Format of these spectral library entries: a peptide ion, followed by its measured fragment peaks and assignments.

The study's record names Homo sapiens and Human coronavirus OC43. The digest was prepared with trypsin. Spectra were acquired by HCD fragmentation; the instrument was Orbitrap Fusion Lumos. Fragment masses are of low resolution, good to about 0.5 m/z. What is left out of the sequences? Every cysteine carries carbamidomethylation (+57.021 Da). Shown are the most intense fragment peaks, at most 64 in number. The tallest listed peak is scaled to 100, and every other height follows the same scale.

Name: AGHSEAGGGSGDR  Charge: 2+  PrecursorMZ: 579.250
110.1, 19% = imm. H
129.1, 28% = b2
147.0, 42%
171.0, 10%
175.1, 43% = y1
204.2, 32%
205.1, 9%
218.2, 39%
223.2, 10%
239.4, 12%
244.2, 12%
245.1, 21%
246.2, 10%
247.2, 13%
258.3, 28%
264.2, 11%
266.2, 34% = b3
276.2, 17%
302.2, 11%
304.3, 12%
317.0, 15%
327.2, 12%
330.1, 16%
333.2, 23%
334.2, 17%
335.3, 19% = b4-H2O
336.2, 12%
341.3, 13%
347.4, 12%
353.2, 16% = b4
355.2, 16%
359.7, 10%
362.1, 16%
391.3, 15%
405.2, 10%
407.9, 11%
413.0, 11%
432.5, 12%
433.3, 24%
440.1, 10%
456.4, 14%
465.0, 19%
480.1, 15%
482.3, 14% = b5
491.3, 14% = y5
506.3, 18%
515.3, 85% = y11(2+)
516.0, 11%
526.6, 12%
543.4, 29%
544.1, 29%
547.4, 37%
548.3, 18%
552.4, 11%
561.3, 100%
562.2, 45%
563.2, 20%
570.3, 55% = precursor-H2O(2+)
605.3, 20% = y7
676.2, 46% = y8
751.3, 12%
805.0, 20%
892.2, 62% = y10
893.0, 14%
Chance of being right: 99%

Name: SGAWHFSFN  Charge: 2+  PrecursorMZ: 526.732
110.1, 8% = imm. H
117.1, 12% = a2
120.1, 40% = imm. F
133.1, 100% = y1
145.0, 27% = b2
159.1, 19% = imm. W
171.0, 7%
187.2, 6%
199.2, 6%
207.2, 6%
216.2, 7% = b3
235.2, 6%
263.2, 11% = y2-NH3
280.2, 17% = y2
285.2, 10%
300.3, 4%
321.2, 4%
324.2, 12%
362.6, 5%
364.4, 6%
369.2, 4%
372.1, 6%
379.0, 5%
395.1, 19%
438.0, 12%
446.8, 21%
452.0, 7%
471.2, 9%
511.2, 11% = a5
514.2, 4% = y4
518.0, 7%
539.2, 20% = b5
540.2, 6% = b5 isotope
558.2, 4%
622.3, 5%
629.2, 4%
634.2, 8% = y5-NH3
641.3, 5%
651.3, 8% = y5
658.3, 8% = a6
668.4, 7%
679.3, 11%
680.3, 4%
686.2, 22% = b6
687.2, 6% = b6 isotope
745.3, 7% = a7
755.2, 22% = b7-H2O
756.4, 8% = b7-H2O isotope
773.2, 34% = b7
774.4, 9% = b7 isotope
784.3, 7%
808.3, 7%
812.3, 4%
815.3, 4%
820.2, 8% = y6-NH3
837.3, 7% = y6
874.3, 5%
891.3, 5% = y7-NH3
892.6, 12%
902.3, 16% = b8-H2O
903.4, 7% = b8-H2O isotope
908.2, 5%
920.3, 10% = b8
921.4, 7% = b8 isotope
Chance of being right: 99%